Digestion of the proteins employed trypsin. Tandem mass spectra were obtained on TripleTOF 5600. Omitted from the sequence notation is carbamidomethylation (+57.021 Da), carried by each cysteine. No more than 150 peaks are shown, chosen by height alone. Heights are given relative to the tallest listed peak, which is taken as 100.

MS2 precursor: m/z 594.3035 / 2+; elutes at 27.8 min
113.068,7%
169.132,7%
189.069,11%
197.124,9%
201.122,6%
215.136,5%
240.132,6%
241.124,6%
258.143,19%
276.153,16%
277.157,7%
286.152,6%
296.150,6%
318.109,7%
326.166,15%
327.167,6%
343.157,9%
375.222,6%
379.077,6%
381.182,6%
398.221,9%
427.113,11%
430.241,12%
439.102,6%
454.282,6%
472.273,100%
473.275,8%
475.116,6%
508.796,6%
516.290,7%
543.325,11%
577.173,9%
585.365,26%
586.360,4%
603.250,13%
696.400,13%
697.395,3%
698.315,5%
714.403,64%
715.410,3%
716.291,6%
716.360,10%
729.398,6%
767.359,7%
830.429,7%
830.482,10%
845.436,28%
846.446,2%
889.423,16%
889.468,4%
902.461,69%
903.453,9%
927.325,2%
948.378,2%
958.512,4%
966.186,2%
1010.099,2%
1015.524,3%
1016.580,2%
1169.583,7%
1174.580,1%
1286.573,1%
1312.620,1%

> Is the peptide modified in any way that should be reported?
None.

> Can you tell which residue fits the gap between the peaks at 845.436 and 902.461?
The distance between the peaks is 57.025, which fits the residue mass of glycine (G), 57.021.

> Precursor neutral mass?
From (m/z − 1.00728) × 2 we get 1186.592 Da.

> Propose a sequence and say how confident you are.
- GDLGMEIPVEK - 0.99

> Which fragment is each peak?
276.153 = y2 +EK, 375.222 = y3 +V, 472.273 = y4 +P, 585.365 = y5 +I, 714.403 = y6 +E, 845.436 = y7 +M, 902.461 = y8 +G, 343.157 = b4, 603.250 = b6 +ME, 696.400 = y6-H2O, 698.315 = b7-H2O, 258.143 = a3, 189.069 = internal GM, 318.109 = internal GME, 473.275 = y4 M+1, 715.410 = y6 M+1, 846.446 = y7 M+1